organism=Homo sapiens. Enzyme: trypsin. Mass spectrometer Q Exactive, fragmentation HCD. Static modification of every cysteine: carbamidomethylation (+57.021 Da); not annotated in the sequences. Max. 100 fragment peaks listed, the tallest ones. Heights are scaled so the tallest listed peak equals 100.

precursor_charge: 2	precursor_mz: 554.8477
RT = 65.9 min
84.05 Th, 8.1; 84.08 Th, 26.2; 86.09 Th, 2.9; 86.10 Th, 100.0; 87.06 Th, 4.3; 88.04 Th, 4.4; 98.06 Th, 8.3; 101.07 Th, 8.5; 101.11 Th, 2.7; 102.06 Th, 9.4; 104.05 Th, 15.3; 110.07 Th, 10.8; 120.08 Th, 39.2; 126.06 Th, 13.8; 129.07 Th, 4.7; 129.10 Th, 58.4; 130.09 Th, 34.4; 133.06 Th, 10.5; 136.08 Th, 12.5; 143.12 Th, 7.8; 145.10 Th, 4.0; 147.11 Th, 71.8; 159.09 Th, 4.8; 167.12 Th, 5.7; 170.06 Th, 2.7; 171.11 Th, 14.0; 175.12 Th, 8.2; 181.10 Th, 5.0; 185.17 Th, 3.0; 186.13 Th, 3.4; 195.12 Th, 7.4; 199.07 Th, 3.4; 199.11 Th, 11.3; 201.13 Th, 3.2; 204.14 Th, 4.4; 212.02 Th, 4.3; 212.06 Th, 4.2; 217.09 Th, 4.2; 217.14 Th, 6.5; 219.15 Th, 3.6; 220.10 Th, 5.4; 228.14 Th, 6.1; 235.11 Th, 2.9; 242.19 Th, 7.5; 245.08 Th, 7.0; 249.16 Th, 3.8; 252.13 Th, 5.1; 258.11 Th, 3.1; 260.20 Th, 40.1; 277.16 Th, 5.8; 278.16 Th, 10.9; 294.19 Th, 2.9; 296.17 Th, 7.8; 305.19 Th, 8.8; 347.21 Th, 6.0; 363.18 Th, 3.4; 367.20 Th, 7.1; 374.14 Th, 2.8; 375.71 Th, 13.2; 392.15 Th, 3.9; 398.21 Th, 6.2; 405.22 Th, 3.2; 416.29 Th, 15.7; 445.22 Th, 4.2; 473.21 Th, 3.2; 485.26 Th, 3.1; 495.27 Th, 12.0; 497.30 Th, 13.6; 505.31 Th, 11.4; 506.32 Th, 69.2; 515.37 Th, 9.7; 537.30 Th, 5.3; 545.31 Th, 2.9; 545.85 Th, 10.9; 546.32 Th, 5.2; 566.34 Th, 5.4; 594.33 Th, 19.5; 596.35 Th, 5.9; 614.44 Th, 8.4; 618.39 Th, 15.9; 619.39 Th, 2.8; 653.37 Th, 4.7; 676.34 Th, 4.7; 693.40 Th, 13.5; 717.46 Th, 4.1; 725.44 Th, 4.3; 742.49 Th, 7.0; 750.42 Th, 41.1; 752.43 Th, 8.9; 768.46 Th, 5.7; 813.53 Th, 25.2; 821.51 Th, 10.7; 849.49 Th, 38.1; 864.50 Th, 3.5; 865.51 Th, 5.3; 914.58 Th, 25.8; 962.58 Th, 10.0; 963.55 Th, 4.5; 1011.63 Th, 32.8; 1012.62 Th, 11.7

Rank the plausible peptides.
PPTAQVVGVLK [near certain, 99%]

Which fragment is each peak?
147.11 [y1], 260.20 [y2], 416.29 [y4], 515.37 [y5], 614.44 [y6], 742.49 [y7], 813.53 [y8], 914.58 [y9], 1011.63 [y10], 506.32 [y10²⁺], 195.12 [b2], 296.17 [b3], 367.20 [b4], 495.27 [b5], 594.33 [b6], 693.40 [b7], 750.42 [b8], 849.49 [b9], 962.58 [b10], 129.10 [y1-H2O], 130.09 [y1-NH3], 242.19 [y2-H2O], 278.16 [b3-H2O], 167.12 [a2], 566.34 [a6], 171.11 [int. PT-CO], 181.10 [int. PT-H2O], 199.11 [int. PT], 228.14 [int. QV], 596.35 [int. PTAQVV], 84.05 [imm Q-NH3], 84.08 [imm K-NH3], 86.10 [imm L/I], 101.07 [imm Q], 101.11 [imm K]

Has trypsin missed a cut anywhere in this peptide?
Zero.